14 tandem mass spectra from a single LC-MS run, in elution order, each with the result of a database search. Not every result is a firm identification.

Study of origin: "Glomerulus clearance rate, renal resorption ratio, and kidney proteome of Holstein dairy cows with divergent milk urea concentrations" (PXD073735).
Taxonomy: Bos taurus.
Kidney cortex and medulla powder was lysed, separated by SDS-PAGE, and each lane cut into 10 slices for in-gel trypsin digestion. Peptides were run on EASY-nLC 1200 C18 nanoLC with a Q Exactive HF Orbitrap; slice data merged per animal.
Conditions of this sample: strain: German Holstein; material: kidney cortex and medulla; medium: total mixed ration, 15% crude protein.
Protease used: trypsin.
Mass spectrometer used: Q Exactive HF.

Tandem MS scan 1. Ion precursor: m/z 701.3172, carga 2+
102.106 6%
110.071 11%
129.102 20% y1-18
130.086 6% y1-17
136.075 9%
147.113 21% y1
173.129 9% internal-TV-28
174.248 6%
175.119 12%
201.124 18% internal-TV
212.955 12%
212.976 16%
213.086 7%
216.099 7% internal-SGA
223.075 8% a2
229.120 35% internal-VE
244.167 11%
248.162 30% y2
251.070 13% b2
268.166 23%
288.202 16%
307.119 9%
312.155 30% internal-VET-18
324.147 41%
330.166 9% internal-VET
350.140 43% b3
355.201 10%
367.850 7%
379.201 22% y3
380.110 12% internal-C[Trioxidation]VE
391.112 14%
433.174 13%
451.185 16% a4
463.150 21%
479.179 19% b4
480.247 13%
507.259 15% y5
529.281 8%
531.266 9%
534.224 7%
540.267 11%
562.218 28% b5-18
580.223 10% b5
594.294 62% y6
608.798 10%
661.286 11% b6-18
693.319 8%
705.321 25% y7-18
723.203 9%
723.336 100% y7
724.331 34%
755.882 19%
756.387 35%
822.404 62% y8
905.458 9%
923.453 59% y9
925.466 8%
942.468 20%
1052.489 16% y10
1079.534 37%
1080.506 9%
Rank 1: VC[Trioxidation]VETVESGAMTK
Conf.: fairly high, 90%
Mass error: +2.5 ppm

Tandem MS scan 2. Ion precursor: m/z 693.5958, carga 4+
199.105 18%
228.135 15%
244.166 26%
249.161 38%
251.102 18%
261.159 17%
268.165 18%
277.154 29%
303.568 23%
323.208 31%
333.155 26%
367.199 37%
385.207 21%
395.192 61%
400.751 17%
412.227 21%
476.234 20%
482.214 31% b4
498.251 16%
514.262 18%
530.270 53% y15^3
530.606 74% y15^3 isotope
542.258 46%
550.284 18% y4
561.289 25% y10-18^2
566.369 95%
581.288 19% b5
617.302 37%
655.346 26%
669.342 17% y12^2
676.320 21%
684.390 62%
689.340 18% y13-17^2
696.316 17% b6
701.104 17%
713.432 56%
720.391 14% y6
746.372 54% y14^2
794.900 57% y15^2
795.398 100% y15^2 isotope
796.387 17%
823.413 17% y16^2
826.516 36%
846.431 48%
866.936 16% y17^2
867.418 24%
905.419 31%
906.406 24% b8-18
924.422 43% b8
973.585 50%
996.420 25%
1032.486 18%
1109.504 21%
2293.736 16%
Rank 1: NMHVVDVELSGPPGPTGQSFAVHTHR isolated at M+2
Conf.: fairly high, 90%

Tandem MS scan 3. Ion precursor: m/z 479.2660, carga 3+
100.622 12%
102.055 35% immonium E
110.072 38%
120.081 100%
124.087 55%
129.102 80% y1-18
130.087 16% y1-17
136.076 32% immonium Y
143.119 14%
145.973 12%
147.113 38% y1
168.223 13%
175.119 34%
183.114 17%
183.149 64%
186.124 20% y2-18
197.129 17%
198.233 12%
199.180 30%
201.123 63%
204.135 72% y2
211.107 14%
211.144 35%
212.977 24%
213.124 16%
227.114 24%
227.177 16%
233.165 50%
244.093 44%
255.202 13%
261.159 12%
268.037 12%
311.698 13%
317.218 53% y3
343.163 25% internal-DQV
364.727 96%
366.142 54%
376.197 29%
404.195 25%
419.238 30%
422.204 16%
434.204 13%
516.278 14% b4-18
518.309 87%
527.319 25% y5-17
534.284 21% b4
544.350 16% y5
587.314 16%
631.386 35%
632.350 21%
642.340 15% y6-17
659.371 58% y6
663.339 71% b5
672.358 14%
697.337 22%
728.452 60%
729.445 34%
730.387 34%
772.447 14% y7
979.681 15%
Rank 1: KLYEEIDQVLGK isolated at M+1
Conf.: high, 99%

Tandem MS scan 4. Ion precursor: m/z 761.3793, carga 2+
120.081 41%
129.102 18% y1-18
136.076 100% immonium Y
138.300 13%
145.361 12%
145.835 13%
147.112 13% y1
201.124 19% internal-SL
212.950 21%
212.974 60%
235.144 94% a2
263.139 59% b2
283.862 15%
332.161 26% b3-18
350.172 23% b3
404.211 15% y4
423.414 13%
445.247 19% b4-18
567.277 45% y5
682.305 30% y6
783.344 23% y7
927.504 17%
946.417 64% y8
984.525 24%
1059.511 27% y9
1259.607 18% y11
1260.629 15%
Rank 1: YVSLIYTN[Deamidated]YEAGK
Conf.: high, 99%
Mass error: +2.7 ppm

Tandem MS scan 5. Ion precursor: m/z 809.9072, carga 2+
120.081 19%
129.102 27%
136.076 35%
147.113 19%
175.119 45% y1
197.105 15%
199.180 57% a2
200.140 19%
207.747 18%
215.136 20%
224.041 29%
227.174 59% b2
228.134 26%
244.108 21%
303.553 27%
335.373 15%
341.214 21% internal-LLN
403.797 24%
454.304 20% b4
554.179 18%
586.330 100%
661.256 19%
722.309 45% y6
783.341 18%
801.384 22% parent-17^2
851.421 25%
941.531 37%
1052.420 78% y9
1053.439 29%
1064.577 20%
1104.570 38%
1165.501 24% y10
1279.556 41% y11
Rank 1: LLLNLSENPAM[Dioxidation]TDR
Conf.: very low, 35%
Next best: other (medium, 65%)

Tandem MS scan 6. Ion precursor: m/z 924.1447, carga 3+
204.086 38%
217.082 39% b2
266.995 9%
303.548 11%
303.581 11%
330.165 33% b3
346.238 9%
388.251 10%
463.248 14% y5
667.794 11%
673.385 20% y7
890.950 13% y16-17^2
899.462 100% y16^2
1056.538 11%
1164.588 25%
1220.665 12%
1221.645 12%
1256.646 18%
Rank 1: SEILTSNNIPPNHQYIFQPISASAK isolated at M+1
Conf.: very low, 35%
Next best: SEILTSNN[Deamidated]IPPNHQYIFQPISASAK (very low, 15%); SEILTSN[Deamidated]NIPPNHQYIFQPISASAK (very low, 10%); other (low, 40%)
The extra dalton could be deamidation or an isotope peak.

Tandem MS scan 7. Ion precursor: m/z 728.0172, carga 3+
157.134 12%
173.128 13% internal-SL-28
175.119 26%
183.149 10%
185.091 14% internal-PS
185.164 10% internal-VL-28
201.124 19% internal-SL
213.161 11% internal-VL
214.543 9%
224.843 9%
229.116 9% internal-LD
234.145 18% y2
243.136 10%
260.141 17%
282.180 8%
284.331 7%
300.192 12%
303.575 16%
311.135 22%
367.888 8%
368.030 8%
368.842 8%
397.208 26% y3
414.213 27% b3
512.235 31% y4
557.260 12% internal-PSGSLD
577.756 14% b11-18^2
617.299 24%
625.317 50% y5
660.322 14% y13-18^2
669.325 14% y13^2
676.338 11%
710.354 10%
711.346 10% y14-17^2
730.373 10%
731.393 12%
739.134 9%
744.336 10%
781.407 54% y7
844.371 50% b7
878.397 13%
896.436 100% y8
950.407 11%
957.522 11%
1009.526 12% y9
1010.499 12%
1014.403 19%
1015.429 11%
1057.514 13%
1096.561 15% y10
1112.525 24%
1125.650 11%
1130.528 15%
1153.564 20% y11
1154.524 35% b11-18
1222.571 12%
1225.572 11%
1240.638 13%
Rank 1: IYHVDDTPSGSLDGVLDYSK isolated at M+1
Conf.: high, 99%

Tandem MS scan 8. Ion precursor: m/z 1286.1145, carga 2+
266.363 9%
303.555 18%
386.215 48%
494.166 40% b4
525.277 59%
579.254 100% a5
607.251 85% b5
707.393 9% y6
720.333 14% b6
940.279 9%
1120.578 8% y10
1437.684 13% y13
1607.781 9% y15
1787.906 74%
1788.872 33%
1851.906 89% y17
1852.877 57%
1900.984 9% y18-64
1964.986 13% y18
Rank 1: ARDC[Trioxidation]LIPM[Oxidation]GITSENVAEQFGISR
Conf.: very low, 35%
Next best: other (medium, 65%)

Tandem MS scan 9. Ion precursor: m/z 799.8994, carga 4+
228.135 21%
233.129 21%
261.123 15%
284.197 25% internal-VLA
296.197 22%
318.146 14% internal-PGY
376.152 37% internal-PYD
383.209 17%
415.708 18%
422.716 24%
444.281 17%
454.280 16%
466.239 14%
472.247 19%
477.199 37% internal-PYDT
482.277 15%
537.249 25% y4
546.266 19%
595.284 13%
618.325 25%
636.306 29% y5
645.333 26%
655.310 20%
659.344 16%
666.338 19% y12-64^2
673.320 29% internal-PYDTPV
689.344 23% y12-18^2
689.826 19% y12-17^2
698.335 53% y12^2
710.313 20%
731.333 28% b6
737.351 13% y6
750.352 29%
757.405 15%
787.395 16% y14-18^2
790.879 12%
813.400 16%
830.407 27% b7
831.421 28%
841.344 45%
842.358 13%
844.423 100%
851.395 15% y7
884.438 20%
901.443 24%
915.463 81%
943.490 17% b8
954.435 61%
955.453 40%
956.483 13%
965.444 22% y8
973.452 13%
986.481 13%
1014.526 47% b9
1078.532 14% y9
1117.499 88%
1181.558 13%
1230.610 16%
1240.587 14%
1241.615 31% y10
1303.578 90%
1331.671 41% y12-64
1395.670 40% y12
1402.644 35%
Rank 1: WTDTQVVLALPYDTPVPGYLNNTVNTM[Oxidation]R isolated at M+2
Conf.: fairly high, 90%

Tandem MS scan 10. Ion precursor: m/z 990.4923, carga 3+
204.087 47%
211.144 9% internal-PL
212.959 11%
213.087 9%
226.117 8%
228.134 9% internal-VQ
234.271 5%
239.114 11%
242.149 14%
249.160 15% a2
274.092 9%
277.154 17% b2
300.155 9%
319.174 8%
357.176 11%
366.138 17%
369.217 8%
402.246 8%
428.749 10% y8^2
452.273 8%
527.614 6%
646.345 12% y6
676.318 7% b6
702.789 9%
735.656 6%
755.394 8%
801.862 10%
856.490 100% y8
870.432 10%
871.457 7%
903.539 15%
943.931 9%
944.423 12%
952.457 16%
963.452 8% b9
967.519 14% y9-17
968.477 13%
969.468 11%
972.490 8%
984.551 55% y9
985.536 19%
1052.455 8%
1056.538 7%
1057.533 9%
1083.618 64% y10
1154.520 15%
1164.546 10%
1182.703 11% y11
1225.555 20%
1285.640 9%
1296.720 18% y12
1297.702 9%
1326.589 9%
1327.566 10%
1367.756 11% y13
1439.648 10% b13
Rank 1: YLLGNN[Deamidated]ASENSFQYANVVQPLAETGLR
Conf.: very low, 35%
Next best: YLLGN[Deamidated]NASENSFQYANVVQPLAETGLR (very low, 35%); YLLGNNASEN[Deamidated]SFQYANVVQPLAETGLR (very low, 10%); other (very low, 20%)
The fragments leave the site open.

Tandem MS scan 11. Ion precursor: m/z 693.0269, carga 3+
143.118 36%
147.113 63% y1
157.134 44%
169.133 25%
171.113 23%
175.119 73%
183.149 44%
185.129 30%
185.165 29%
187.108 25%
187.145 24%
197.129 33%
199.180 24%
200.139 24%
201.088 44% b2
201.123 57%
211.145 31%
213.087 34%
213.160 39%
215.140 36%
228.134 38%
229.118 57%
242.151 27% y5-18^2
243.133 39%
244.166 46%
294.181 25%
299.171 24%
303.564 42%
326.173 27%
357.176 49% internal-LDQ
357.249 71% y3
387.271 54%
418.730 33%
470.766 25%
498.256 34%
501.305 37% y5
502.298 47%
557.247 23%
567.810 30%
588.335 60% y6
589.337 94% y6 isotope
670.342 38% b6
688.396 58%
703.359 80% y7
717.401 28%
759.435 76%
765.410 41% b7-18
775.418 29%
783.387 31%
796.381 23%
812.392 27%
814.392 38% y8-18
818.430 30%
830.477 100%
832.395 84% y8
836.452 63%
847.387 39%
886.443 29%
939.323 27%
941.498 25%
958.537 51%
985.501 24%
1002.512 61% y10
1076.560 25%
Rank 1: AELDQLLSGFGLEDSGSPLK isolated at M+1
Conf.: high, 99%

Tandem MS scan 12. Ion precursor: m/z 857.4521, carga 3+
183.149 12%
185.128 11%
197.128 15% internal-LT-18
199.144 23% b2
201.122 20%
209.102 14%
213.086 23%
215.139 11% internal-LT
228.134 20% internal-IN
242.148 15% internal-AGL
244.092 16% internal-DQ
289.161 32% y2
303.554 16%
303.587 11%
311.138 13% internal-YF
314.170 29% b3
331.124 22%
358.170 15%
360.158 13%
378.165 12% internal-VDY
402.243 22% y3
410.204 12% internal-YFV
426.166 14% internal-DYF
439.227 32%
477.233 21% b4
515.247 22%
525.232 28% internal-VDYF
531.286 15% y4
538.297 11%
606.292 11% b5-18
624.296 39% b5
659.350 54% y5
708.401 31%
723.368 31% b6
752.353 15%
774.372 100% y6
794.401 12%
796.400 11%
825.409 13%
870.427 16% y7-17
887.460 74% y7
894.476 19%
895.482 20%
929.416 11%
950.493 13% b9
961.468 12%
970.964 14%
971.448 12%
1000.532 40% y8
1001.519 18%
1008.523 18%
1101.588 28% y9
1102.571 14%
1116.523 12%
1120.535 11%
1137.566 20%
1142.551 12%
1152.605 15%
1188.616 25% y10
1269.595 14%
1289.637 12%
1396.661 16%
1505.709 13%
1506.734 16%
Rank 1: VVDYFVVAGLTDTSTLLDQEINR isolated at M+2
Conf.: high, 99%

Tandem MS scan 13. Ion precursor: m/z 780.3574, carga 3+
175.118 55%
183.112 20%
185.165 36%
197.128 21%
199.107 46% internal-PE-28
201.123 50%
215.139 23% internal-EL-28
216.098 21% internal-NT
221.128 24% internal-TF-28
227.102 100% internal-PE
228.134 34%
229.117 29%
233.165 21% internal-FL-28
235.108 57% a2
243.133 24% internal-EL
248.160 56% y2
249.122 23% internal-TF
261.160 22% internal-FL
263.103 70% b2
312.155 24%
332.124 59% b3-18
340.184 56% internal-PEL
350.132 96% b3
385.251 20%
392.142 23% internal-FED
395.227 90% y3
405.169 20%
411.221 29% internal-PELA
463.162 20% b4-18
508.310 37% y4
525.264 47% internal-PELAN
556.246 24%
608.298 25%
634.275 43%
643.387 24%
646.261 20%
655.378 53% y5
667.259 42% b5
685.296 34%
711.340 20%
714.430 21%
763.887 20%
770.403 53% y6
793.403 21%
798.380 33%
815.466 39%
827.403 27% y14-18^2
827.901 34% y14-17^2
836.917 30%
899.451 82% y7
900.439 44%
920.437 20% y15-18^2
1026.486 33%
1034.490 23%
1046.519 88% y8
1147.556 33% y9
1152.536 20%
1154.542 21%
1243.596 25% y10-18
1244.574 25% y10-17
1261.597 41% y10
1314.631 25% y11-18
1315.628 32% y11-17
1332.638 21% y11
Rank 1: FDSMWPELANTFEDFLFTK isolated at M+1
Conf.: fairly high, 90%

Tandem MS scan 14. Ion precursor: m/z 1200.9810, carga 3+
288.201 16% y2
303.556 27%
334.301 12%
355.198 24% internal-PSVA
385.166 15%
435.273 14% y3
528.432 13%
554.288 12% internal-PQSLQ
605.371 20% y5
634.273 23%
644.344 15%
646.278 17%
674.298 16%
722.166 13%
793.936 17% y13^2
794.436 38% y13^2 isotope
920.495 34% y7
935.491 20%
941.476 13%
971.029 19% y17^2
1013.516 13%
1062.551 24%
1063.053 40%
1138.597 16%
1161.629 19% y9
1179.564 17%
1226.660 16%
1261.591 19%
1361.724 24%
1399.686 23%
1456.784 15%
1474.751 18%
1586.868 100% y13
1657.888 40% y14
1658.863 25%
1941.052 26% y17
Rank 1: FTNPLFEANNLVIWPSVAPQSLQLWEGIFLR isolated at M+1
Conf.: very low, 30%
Next best: FTN[Deamidated]PLFEANNLVIWPSVAPQSLQLWEGIFLR (very low, 20%); FTNPLFEAN[Deamidated]NLVIWPSVAPQSLQLWEGIFLR (very low, 20%); FTNPLFEANN[Deamidated]LVIWPSVAPQSLQLWEGIFLR (very low, 15%)
The extra dalton could be deamidation or an isotope peak.